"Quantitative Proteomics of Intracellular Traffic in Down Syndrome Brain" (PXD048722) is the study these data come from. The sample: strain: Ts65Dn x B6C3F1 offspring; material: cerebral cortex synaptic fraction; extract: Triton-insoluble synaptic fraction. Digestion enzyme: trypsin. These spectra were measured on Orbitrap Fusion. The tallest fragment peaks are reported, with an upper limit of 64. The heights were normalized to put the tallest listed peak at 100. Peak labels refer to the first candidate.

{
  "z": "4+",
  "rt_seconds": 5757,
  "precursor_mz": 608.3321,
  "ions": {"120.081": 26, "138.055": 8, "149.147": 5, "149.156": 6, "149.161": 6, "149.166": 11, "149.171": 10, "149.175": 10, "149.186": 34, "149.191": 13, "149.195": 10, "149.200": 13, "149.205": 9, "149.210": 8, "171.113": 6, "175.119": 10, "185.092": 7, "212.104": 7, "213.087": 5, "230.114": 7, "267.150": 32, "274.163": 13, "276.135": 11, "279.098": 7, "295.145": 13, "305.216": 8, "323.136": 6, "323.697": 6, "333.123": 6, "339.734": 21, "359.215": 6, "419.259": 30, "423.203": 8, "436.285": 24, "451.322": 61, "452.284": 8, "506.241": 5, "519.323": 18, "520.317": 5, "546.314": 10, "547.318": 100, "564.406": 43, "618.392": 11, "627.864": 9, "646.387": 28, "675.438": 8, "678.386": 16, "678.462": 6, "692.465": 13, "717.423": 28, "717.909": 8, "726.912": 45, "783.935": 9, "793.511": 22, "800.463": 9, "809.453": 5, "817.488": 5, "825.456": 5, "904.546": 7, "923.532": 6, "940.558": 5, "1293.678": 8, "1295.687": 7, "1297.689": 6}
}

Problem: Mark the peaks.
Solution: 175.119 y1 +R; 678.462 y3 +AK(tmtpro); 339.734 y3^2+; 940.558 y5 +FD; 520.317 y6^2+ +V; 627.864 y8^2+ +NT; 678.386 y9^2+ +T; 726.912 y10^2+ +P; 783.935 y11^2+ +N; 419.259 b1 +(tmtpro)-N; 547.318 b2 +Q; 646.387 b3 +V; 717.423 b4 +A; 923.532 y5-NH3; 717.909 y10-H2O^2+; 800.463 b5-CH4SO; 519.323 a2; 618.392 a3; 171.113 int VA; 212.104 int NP; 333.123 int AM(ox)N; 120.081 imm. F; 305.216 cleaved tag

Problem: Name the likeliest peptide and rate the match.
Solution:
1) (tmtpro)-NQVAM(ox)NPTNTVFDAK(tmtpro)R [99%]

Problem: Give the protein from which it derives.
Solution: Heat shock cognate 71 kDa protein (Hspa8, P63017), residues 57 to 72.

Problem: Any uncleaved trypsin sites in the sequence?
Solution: The enzyme failed to cut after K15, giving a count of 1.

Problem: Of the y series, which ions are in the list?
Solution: y1, y3, y5, y6, y8, y9, y10 and y11.